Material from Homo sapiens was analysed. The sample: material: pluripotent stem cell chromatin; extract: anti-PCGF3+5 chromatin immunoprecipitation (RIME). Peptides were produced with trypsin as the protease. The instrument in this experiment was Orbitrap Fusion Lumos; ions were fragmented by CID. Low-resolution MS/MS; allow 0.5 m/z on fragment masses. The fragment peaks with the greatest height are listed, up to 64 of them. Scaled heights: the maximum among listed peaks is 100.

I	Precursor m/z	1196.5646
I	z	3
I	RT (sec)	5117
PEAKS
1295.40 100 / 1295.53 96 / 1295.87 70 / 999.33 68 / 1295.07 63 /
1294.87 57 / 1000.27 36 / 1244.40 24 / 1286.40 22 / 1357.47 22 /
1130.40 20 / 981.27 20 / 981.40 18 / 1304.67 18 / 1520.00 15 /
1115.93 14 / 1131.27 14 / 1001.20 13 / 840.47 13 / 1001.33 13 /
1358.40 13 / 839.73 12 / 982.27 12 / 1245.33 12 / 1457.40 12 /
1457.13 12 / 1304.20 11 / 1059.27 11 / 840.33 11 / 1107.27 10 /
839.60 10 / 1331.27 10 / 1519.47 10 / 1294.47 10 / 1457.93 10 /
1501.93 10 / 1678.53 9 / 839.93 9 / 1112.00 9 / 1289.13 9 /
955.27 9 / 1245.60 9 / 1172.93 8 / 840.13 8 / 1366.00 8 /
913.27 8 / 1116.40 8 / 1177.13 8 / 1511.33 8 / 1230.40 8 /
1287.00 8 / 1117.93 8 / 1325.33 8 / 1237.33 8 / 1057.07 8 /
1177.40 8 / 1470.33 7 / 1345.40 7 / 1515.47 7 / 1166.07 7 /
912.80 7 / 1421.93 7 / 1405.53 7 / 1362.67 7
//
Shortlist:
* ADNNFNK[TMTpro]EQQNAFYEILNMPNLNEEQR - 0.85
* other - 0.15
Formula: C148[13C]7H236N42[15N]2O52S
Calculated mass: 3586.7071 Da
Explained intensity: 38%
Cleavages seen: 9 of 26
From protein: Immunoglobulin G-binding protein A (spa, P38507)
Location: 154-180
Organism: Staphylococcus aureus
Precursor neutral mass: 3586.672 Da
Peaks accounted for: 839.73 (b12(2+)) | 913.27 (b13(2+)) | 955.27 (y15(2+)) | 981.27 (y8-H2O) | 999.33 (y8) | 1000.27 (y8 M+1) | 1059.27 (b15(2+)) | 1112.00 (y18(2+)) | 1115.93 (b16(2+)) | 1130.40 (y9) | 1131.27 (y9 M+1) | 1172.93 (b17(2+) or y26(3+)) | 1237.33 (b8) | 1244.40 (y10) | 1245.33 (y10 M+1) | 1295.40 (b19(2+)) | 1357.47 (y11) | 1358.40 (y11 M+1) | 1457.13 (b22(2+) or y21(2+)) | 1678.53 (b12)